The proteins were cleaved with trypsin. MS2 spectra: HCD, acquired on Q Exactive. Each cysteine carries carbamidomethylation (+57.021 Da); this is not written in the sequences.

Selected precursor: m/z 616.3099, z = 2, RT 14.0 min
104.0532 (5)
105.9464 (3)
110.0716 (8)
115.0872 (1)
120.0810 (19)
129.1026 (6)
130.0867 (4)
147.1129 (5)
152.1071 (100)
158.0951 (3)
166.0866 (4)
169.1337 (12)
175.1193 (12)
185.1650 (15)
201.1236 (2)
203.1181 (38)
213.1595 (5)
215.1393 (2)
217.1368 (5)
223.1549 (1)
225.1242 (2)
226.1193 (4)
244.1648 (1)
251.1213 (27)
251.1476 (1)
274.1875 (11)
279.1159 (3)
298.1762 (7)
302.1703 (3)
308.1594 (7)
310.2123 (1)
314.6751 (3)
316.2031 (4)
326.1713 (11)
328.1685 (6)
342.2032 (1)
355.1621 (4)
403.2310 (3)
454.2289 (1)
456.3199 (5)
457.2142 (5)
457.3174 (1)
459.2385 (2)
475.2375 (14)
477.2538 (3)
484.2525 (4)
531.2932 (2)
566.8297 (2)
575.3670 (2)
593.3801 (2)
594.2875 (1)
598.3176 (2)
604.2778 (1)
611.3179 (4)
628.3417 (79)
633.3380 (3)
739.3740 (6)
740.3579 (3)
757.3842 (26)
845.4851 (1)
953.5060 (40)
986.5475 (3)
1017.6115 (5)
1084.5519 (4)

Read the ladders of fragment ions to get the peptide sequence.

With m/z 616.3099 and charge 2+, the precursor has a neutral mass of 1230.605 Da.

Series: y; read from: C-terminus; start: water plus a proton (19.018):
y1 175.1193: +156.1015 = R
y2 274.1875: +99.0682 = V
y3 403.2310: +129.0435 = E
y4 531.2932: +128.0622 = Q
y5 628.3417: +97.0485 = P
y6 757.3842: +129.0425 = E
y 953.5060: +196.1218 = possibly P + V (order not shown)
y 1084.5519: +131.0459 = M
Beyond the last y ion, up to the whole peptide (MH+): 147.06 = F

b series, read from the N-terminus, starting from a proton (1.007):
b2 279.1159: +278.1086 = possibly D + Y, or F + M (order not shown)
b 475.2375: +196.1216 = possibly P + V (order not shown)
b 604.2778: +129.0403 = E

These singly charged ions give only part of the sequence: FM<gap 196.1216>EPQEVR.

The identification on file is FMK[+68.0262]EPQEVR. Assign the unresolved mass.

K[+68.0262] accounts for the 196.1216 gap (calc. 196.121).
Total: 1230.607 Da calculated, 1230.605 Da from the precursor.

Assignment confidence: 99%
Fragment annotation: 104.05 = immonium M, 120.08 = immonium F, 158.10 = y1-NH3, 175.12 = y1, 226.12 = PQ internal, 251.12 = a2, 274.19 = y2, 279.12 = b2, 298.18 = K[+68.0262]E-CO internal, 308.16 = K[+68.0262]E-H2O internal, 314.68 = y5++, 326.17 = K[+68.0262]E internal, 328.17 = MK[+68.0262] internal, 355.16 = EPQ internal, 403.23 = y3, 454.23 = PQEV internal, 457.21 = MK[+68.0262]E internal, 475.24 = b3, 477.25 = y7++, 531.29 = y4, 604.28 = b4, 611.32 = y5-NH3, 628.34 = y5, 739.37 = y6-H2O, 740.36 = y6-NH3, 757.38 = y6, 953.51 = y7, 1084.55 = y8